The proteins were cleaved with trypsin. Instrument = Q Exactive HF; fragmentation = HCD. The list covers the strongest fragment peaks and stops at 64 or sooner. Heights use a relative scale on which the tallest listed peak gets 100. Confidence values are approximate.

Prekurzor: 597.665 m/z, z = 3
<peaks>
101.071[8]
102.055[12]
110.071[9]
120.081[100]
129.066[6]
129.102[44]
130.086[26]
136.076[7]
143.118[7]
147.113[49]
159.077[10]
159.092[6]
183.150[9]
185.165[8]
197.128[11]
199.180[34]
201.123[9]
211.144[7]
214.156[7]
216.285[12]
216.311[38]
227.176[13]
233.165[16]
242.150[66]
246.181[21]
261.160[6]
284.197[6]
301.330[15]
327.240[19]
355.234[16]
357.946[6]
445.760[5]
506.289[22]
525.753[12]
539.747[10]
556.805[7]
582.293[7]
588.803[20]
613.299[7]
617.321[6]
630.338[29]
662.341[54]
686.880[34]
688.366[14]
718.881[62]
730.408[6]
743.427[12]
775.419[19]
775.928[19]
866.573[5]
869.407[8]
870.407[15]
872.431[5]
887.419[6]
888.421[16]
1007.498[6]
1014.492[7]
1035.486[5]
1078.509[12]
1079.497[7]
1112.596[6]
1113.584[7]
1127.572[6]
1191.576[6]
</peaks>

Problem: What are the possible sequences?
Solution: AGLILFGNDDRM(ox)LLVK (prob. 99%)

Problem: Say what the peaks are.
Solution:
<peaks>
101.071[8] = a_2+
102.055[12] = n/a
110.071[9] = n/a
120.081[100] = immonium F
129.066[6] = b_2+
129.102[44] = y_1-H2O+
130.086[26] = y_1-NH3+
136.076[7] = n/a
143.118[7] = n/a
147.113[49] = y_1+
159.077[10] = n/a
159.092[6] = n/a
183.150[9] = n/a
185.165[8] = n/a
197.128[11] = n/a
199.180[34] = LI-CO internal
201.123[9] = n/a
211.144[7] = n/a
214.156[7] = a_3+
216.285[12] = n/a
216.311[38] = n/a
227.176[13] = LI internal
233.165[16] = LF-CO internal
242.150[66] = b_3+
246.181[21] = y_2+
261.160[6] = LF internal
284.197[6] = GLI internal
301.330[15] = n/a
327.240[19] = a_4+
355.234[16] = b_4+
357.946[6] = n/a
445.760[5] = y_7++
506.289[22] = n/a
525.753[12] = n/a
539.747[10] = n/a
556.805[7] = y_10-CH4SO++
582.293[7] = n/a
588.803[20] = y_10++
613.299[7] = n/a
617.321[6] = n/a
630.338[29] = y_11-CH4SO++
662.341[54] = y_11++
686.880[34] = y_12-CH4SO++
688.366[14] = n/a
718.881[62] = y_12++
730.408[6] = n/a
743.427[12] = y_13-CH4SO++
775.419[19] = y_13++
775.928[19] = n/a
866.573[5] = n/a
869.407[8] = n/a
870.407[15] = n/a
872.431[5] = n/a
887.419[6] = n/a
888.421[16] = n/a
1007.498[6] = n/a
1014.492[7] = n/a
1035.486[5] = n/a
1078.509[12] = n/a
1079.497[7] = n/a
1112.596[6] = n/a
1113.584[7] = n/a
1127.572[6] = n/a
1191.576[6] = n/a
</peaks>

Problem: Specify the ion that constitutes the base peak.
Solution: The peak at m/z 120.081 is assigned to immonium F, which represents the immonium ion of phenylalanine.

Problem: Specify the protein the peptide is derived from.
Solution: Cytosolic 10-formyltetrahydrofolate dehydrogenase (Aldh1l1, Q8R0Y6), residues 275 to 290.